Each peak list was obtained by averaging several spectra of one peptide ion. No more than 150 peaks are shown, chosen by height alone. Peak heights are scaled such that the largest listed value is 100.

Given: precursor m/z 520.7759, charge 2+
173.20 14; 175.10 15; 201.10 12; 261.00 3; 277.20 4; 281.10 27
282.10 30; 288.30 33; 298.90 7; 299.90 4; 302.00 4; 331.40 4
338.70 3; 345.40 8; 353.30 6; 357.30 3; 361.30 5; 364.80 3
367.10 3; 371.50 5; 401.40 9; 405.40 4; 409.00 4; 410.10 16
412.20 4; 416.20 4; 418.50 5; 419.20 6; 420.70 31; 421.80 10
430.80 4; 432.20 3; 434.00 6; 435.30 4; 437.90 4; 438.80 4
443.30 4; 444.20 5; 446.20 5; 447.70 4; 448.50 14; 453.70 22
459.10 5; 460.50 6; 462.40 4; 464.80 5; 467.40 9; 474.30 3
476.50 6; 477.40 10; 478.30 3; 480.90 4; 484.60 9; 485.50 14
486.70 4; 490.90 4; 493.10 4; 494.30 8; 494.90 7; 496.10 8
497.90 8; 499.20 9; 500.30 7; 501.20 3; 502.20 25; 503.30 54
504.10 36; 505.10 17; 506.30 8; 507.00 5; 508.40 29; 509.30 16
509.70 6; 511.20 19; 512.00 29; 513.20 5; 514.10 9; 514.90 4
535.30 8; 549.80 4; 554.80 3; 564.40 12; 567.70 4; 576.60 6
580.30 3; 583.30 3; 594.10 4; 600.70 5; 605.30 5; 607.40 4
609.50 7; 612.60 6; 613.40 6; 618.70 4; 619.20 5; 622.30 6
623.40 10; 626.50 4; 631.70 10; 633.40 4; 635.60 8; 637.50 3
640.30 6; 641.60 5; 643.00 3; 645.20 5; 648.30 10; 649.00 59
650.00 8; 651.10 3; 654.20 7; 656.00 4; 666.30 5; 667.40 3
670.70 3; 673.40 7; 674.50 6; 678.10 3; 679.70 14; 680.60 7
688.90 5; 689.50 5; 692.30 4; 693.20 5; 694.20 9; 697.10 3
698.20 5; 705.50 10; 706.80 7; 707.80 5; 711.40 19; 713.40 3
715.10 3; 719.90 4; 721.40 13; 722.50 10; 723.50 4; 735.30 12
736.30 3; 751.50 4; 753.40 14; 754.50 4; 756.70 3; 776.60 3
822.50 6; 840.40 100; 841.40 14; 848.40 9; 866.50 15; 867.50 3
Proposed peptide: SIEM[+15.9949]YLIR
Confidence in the match: 0.99
Backbone bonds with an ion: 6 of 7; Protein: Nucleoporin nup61 (nup61, Q9USL4); Position in protein: 518-525; Organism: Schizosaccharomyces pombe; Residues whose order the peaks leave open: S1-I2
Peak identities: 175.10 y1, 288.30 y2, 401.40 y3, 564.40 y4, 711.40 y5, 840.40 y6, 420.70 y6^2+, 201.10 b2, 640.30 b5, 753.40 b6, 866.50 b7, 622.30 b5-H2O, 735.30 b6-H2O, 848.40 b7-H2O, 173.20 a2, 512.00 precursor-H2O^2+, 736.30 b6-H2O 13C, 754.50 b6 13C, 841.40 y6 13C, 867.50 b7 13C

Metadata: This sample is of Schizosaccharomyces pombe origin. Fragmentation mode: CID. Fragments were measured at unit resolution, so match them within 0.5 m/z.